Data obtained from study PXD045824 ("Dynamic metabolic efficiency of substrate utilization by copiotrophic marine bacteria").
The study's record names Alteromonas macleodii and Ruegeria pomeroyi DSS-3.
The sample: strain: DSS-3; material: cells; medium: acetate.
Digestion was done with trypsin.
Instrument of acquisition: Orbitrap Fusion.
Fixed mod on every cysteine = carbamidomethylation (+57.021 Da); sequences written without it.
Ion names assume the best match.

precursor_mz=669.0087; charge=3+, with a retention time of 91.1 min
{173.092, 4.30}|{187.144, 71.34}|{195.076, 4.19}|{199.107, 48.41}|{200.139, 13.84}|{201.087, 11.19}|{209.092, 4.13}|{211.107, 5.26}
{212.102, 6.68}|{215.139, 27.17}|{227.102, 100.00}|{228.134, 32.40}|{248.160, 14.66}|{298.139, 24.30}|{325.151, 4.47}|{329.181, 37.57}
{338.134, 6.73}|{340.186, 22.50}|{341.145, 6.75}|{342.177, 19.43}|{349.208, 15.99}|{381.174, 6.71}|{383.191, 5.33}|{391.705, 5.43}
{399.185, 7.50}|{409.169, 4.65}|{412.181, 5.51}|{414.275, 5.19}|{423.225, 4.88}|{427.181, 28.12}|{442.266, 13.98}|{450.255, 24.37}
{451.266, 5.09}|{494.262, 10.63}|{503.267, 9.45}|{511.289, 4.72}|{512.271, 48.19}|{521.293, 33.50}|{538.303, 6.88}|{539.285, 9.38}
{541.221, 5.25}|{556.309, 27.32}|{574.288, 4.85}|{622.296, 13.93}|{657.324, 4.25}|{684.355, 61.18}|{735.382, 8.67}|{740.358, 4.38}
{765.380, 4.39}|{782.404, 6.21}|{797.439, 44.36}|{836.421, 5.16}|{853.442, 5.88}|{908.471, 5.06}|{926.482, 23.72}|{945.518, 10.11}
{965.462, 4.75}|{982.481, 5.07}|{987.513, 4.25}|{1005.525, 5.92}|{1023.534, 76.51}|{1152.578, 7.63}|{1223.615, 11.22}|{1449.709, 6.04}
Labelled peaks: 248.16 [y2]; 349.21 [y3]; 450.26 [y4]; 521.29 [y5]; 684.36 [y6]; 797.44 [y7]; 926.48 [y8]; 1023.53 [y9]; 512.27 [y9²⁺]; 1152.58 [y10]; 1223.62 [y11]; 1449.71 [y13]; 215.14 [b2]; 329.18 [b3]; 442.27 [b4]; 556.31 [b5]; 782.40 [b7]; 853.44 [b8]; 982.48 [b9]; 908.47 [y8-H2O]; 1005.53 [y9-H2O]; 503.27 [y9-H2O²⁺]; 538.30 [b5-H2O]; 539.29 [b5-NH3]; 765.38 [b7-NH3]; 836.42 [b8-NH3]; 965.46 [b9-NH3]; 187.14 [a2]; 173.09 [int. AT]; 199.11 [int. PE-CO]; 200.14 [int. IN-CO]; 201.09 [int. EA]; 209.09 [int. PE-H2O]; 212.10 [int. NP]; 227.10 [int. PE]; 228.13 [int. IN]; 298.14 [int. PEA]; 340.19 [int. PEI]; 341.15 [int. NPE]; 342.18 [int. NLN]; 412.18 [int. NPEA]; 427.18 [int. PEAE]; 574.29 [int. PEIYA]
Plausible peptides:
* TINLNPEAEPEIYATTTK | near certain, 99%
PTMs: none
Calculated monoisotopic mass: 2004.0052 Da
Share of listed intensity explained: 88%
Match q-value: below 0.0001
From protein: Phosphoenolpyruvate carboxykinase (ATP) (pckA, Q5LVJ2)
Taxon: Ruegeria pomeroyi
Neutral mass: 2004.004 Da
Order not fixed by the main ion series: T1-I2, P6-E7, T17-K18